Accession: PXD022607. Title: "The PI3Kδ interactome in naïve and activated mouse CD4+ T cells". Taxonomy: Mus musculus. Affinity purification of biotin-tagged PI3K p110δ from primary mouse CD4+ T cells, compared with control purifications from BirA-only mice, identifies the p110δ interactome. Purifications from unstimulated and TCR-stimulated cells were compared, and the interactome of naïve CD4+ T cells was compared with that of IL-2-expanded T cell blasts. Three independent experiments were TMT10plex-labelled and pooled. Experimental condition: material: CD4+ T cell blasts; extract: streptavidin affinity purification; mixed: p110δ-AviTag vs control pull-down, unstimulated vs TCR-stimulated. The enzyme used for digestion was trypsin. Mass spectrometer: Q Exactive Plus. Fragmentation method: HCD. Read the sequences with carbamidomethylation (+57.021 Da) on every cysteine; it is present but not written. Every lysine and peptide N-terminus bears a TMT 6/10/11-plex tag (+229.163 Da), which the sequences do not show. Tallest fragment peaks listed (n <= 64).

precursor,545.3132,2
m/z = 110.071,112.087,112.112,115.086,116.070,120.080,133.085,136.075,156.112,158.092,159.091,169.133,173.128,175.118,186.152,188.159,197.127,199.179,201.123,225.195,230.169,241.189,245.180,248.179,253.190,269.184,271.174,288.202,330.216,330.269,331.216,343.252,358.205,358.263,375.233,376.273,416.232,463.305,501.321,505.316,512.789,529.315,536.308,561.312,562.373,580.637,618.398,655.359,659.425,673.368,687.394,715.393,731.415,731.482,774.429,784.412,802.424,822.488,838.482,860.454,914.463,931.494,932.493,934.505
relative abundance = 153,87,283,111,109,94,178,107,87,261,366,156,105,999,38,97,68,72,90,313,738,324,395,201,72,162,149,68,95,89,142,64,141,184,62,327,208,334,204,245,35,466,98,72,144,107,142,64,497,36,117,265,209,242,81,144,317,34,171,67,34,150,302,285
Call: EGLWSLR (prob. 0.99)
Molecular formula: C47[13C]4H81N12[15N]O13; Calculated monoisotopic mass: 1088.6181 Da; Mass error: -5.8 ppm; Share of listed intensity explained: 43%; Backbone bonds with an ion: 6 of 6; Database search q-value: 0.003; Protein match: E1A-binding protein p400 (Ep400, Q8CHI8); Species: Mus musculus; Neutral mass: 1088.612 Da
What each peak is: 112.087 (imm R-NH3); 158.092 (y1-NH3+); 159.091 (imm W); 175.118 (y1+); 230.169 (whole tag); 271.174 (y2-NH3+); 288.202 (y2+); 331.216 (a1+); 358.205 (y3-NH3+); 375.233 (y3+); 416.232 (b2+); 501.321 (a3+); 529.315 (b3+); 536.308 (prec-H2O++); 561.312 (y4+); 687.394 (a4+); 715.393 (b4+); 731.415 (y6+); 774.429 (a5+); 784.412 (b5-H2O+); 802.424 (b5+)